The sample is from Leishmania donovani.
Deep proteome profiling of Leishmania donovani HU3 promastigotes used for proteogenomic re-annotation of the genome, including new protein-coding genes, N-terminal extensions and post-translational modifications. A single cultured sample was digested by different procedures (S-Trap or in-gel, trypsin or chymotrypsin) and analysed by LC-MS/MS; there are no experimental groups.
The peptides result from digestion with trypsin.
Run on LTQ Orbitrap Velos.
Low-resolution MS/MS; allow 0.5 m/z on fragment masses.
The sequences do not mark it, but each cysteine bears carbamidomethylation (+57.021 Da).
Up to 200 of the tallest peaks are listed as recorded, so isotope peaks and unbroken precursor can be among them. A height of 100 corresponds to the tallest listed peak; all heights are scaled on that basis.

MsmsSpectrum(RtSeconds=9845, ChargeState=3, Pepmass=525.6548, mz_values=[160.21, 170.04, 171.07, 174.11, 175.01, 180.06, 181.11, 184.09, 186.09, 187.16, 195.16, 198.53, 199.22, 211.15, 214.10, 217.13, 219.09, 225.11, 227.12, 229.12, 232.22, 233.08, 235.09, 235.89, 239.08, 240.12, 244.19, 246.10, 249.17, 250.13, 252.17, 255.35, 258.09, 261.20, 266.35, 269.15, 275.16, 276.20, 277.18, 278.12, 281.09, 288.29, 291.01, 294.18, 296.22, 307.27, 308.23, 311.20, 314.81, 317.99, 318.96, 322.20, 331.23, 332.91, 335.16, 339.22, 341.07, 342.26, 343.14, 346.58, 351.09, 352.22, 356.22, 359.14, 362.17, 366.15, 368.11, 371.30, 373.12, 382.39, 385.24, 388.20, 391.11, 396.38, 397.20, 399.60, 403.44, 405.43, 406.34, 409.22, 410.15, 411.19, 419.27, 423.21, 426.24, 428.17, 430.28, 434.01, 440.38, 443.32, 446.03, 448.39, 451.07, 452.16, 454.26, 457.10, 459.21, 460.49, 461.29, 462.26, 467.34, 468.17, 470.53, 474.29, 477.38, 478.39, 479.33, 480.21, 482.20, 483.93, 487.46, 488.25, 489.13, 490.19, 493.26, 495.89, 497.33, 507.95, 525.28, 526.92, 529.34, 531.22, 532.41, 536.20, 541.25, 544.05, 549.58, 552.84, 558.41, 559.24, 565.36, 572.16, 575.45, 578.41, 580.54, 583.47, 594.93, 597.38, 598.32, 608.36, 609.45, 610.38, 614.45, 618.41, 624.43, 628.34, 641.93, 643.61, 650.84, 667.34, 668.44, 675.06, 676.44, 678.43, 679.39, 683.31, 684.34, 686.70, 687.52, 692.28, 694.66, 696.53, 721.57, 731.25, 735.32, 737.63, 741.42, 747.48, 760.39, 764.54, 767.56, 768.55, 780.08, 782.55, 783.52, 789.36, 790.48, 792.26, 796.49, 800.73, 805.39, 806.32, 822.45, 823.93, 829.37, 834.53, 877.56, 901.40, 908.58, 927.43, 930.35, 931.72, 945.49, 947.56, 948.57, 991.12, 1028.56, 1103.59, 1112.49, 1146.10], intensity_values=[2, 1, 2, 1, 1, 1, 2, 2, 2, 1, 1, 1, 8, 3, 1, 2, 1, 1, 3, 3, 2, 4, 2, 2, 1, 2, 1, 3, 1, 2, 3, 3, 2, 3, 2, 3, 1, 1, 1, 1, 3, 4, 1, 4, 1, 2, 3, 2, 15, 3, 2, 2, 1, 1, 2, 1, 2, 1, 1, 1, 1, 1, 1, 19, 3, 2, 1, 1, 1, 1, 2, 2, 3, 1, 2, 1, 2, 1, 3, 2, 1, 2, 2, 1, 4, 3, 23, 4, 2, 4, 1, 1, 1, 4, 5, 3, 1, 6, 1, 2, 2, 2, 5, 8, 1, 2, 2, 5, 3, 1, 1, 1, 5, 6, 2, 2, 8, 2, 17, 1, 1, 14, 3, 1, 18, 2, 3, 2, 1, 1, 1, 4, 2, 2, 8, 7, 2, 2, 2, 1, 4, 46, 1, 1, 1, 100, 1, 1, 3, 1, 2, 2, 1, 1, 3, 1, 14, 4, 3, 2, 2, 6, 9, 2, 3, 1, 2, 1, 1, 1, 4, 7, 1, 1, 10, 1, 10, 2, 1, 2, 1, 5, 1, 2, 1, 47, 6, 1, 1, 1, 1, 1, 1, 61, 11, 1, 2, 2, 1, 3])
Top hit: LPHLLFLLPTAPSR 0.99
PTMs: none
Formula: C76H123N19O17
Precursor mass error: +5.2 ppm
Backbone bonds with an ion: 7 of 13
Protein match: Lysophospholipase, putative (CGC20_12320, A0A3S7WYH3)
Location: 93-106
Organism: Leishmania donovani
Measured neutral mass: 1573.943 Da
Fragment assignments: 211.15 b2, 314.81 y6(2+), 359.14 y3, 430.28 y4, 531.22 y5, 532.41 y5 iso1, 610.38 y6-18, 628.34 y6, 721.57 b6, 741.42 y7, 834.53 b7, 947.56 b8, 948.57 b8 iso1